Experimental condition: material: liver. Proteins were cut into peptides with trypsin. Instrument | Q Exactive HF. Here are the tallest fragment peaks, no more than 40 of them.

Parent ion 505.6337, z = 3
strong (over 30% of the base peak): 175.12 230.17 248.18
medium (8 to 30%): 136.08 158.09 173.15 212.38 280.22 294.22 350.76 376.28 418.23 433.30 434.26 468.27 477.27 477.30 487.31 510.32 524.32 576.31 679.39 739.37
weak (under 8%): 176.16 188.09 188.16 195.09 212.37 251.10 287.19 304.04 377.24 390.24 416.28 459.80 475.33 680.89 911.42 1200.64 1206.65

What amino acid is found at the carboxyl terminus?
R, that is, arginine.

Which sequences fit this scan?
[+229.1629]-K[+229.1629]LMSEHGVR
Estimated confidence: firm, 99%
Lower-ranked matches: none in contention

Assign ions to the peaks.
| m/z | ion |
|---|---|
| 158.09 | y1-NH3 |
| 175.12 | y1 |
| 230.17 | tag ion |
| 294.22 | b1²⁺ |
| 350.76 | b2²⁺ |
| 416.28 | b3²⁺ |
| 459.80 | b4²⁺ |
| 468.27 | y4 |
| 524.32 | b5²⁺ |

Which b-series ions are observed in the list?
b1, b2, b3, b4 and b5.

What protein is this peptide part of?
Succinate--CoA ligase [GDP-forming] subunit beta, mitochondrial (Suclg2, Q9Z2I8), residues 48 to 56.